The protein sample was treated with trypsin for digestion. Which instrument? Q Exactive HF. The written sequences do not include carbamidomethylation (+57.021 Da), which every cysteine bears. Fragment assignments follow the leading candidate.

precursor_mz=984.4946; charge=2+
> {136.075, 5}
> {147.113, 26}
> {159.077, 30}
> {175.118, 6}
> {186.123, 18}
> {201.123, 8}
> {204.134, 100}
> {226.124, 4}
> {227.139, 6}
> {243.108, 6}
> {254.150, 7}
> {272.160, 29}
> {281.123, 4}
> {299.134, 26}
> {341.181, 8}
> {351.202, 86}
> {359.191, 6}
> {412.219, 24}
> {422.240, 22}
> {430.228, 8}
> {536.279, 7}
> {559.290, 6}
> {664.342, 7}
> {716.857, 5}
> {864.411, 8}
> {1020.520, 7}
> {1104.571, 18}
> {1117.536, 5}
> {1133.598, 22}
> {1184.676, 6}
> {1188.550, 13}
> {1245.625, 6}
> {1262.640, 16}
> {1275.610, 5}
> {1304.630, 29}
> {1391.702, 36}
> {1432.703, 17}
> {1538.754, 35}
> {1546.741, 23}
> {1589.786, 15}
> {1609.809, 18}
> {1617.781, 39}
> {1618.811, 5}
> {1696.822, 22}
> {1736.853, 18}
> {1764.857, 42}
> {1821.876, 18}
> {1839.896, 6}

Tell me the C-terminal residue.
Lysine (K)

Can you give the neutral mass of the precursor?
1966.975 Da = 2 × (m/z − 1.00728).

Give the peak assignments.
{"147.113": "y1", "204.134": "y2", "351.202": "y3", "422.240": "y4", "536.279": "y5", "664.342": "y6", "864.411": "y8", "1020.520": "y9", "1133.598": "y10", "1262.640": "y11", "1391.702": "y12", "1538.754": "y13", "1609.809": "y14", "1696.822": "y15", "159.077": "b2", "272.160": "b3", "359.191": "b4", "430.228": "b5", "1104.571": "b10", "1304.630": "b12", "1432.703": "b13", "716.857": "b13^2", "1546.741": "b14", "1617.781": "b15", "1764.857": "b16", "1821.876": "b17", "186.123": "y2-H2O", "1245.625": "y11-NH3", "254.150": "b3-H2O", "341.181": "b4-H2O", "412.219": "b5-H2O", "559.290": "b6-H2O", "1589.786": "a15", "1736.853": "a16", "201.123": "internal LS", "243.108": "internal QN"}

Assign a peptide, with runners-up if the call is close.
SALSAFEELRAEQNAFGK
Est. probability: 0.99

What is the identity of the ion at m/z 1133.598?
The signal at m/z 1133.598 is annotated y10: the last 10 residues (LRAEQNAFGK), charge 1+.

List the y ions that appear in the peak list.
y1, y2, y3, y4, y5, y6, y8, y9, y10, y11, y12, y13, y14 and y15.